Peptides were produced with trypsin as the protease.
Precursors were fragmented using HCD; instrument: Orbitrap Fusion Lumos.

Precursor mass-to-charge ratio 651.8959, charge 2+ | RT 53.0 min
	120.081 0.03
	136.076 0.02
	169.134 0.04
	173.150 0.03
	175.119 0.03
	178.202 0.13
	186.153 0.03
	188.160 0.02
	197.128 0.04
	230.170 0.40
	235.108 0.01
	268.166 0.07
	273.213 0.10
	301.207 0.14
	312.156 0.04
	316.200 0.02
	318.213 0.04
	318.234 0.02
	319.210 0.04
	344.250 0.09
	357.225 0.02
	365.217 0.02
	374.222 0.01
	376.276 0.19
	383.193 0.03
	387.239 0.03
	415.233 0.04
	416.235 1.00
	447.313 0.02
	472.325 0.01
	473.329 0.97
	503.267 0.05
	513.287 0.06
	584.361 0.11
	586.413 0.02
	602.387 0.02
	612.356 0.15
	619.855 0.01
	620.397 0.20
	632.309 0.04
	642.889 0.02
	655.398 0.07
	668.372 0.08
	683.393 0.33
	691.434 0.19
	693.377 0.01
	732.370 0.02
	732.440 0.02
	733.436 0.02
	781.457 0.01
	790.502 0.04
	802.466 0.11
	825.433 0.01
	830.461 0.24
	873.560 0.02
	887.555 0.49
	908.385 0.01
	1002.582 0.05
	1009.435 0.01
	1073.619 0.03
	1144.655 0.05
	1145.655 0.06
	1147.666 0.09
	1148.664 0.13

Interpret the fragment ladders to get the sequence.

Neutral mass 1301.777 Da (precursor m/z 651.8959, 2+).

For the y series, read from the C-terminus and start from water plus a proton (19.018):
y1 376.276: +357.258 = K(+229.16)
y2 473.329: +97.053 = P
y3 620.397: +147.068 = F
y4 691.434: +71.037 = A
y5 790.502: +99.068 = V
y6 887.555: +97.053 = P
y7 1002.582: +115.027 = D
Remainder from the last y ion to MH+: 300.20 = A with the terminal +229.16

The b ladder begins at 1.007 (a proton) and is read from the N-terminus:
b1 301.207: +300.200 = A with the terminal +229.16
b2 416.235: +115.028 = D
b3 513.287: +97.052 = P
b4 612.356: +99.069 = V
b5 683.393: +71.037 = A
b6 830.461: +147.068 = F
The gap from the last b ion to the whole peptide (MH+, less water) is 454.31, which corresponds to a gap, perhaps K(+229.16) + P

It matches [TMT6plex]-ADPVAFPK[TMT6plex], which is 1301.775 Da by calculation.

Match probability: 99%
Marked peaks: imm F 120.081, PV-CO internal 169.134, PV internal 197.128, intact tag 230.170, PVA internal 268.166, a1 273.213, b1 301.207, DPV internal 312.156, y1 376.276, DPVA internal 383.193, y5-NH3++ 387.239, PVAF internal 415.233, b2 416.235, y2 473.329, b3 513.287, a4 584.361, y3-H2O 602.387, b4 612.356, y3 620.397, precursor-H2O++ 642.889, a5 655.398, b5 683.393, y4 691.434, y5 790.502, a6 802.466, b6 830.461, y6 887.555, y7 1002.582